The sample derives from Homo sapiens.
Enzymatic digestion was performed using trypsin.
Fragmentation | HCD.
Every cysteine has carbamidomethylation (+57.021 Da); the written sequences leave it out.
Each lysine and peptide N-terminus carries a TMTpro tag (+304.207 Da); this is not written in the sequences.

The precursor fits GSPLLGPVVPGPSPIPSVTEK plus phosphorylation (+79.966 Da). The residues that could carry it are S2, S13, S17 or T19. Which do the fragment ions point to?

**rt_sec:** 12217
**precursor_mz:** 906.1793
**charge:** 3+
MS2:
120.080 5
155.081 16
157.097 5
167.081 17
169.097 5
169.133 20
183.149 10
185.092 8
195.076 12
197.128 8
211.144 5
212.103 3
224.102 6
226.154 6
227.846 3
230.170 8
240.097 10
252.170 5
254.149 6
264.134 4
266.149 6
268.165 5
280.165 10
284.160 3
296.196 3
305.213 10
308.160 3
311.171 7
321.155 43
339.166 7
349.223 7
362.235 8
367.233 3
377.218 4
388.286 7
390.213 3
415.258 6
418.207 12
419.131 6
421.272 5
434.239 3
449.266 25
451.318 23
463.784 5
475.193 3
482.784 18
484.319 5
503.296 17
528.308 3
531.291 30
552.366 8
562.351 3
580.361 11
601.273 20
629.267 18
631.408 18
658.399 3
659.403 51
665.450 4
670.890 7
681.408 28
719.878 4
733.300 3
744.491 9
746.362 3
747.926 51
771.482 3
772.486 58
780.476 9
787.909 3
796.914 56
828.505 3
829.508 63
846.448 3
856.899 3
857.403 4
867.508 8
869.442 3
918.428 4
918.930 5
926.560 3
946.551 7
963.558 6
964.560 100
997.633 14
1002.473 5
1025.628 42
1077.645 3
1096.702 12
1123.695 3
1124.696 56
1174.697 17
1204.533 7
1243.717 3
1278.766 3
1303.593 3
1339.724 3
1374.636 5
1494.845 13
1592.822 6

The modification lies on S13, hence GSPLLGPVVPGPS[Phospho]PIPSVTEK. Putting the modification on S13 matches y(6)^2 at 482.784, y(6) at 964.560 and y(8) at 1174.697; putting it on S17 does not. ion(s): y(6)^2 at 482.784, y(3) at 681.408 and y(6) at 964.560 | fits: S13 | does not fit: T19. For b(5) at 772.486, b(6) at 829.508 and b(9) at 1124.696, S13 gives a match and placement on S2 gives none.

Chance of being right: 99%
What each peak is: 451.318 is y(1), 580.361 is y(2), 681.408 is y(3), 780.476 is y(4), 867.508 is y(5), 964.560 is y(6), 482.784 is y(6)^2, 1077.645 is y(7), 1174.697 is y(8), 719.878 is y(10)^2, 1592.822 is y(12), 796.914 is y(12)^2, 846.448 is y(13)^2, 362.235 is b(1), 449.266 is b(2), 659.403 is b(4), 772.486 is b(5), 829.508 is b(6), 926.560 is b(7), 1025.628 is b(8), 1124.696 is b(9), 1278.766 is b(11), 562.351 is y(2)-18, 946.551 is y(6)-18, 1243.717 is y(9)-98, 670.890 is y(10)-98^2, 1494.845 is y(12)-98, 747.926 is y(12)-98^2, 787.909 is y(12)-18^2, 528.308 is b(3)-18, 421.272 is a(2), 631.408 is a(4), 744.491 is a(5), 997.633 is a(8), 1096.702 is a(9), 155.081 is internal GP, 157.097 is internal SP-28, 167.081 is internal SP-18, 169.133 is internal PV-28, 183.149 is internal PL-28, 185.092 is internal SP, 197.128 is internal PV, 211.144 is internal PL, 254.149 is internal GPV, 266.149 is internal PSV-18, 268.165 is internal LGP, 284.160 is internal PSV, 296.196 is internal PVV, 367.233 is internal LGPV, 419.131 is internal PGPS[Phospho], 475.193 is internal PS[Phospho]PI, 629.267 is internal PGPS[Phospho]PI, 305.213 is whole tag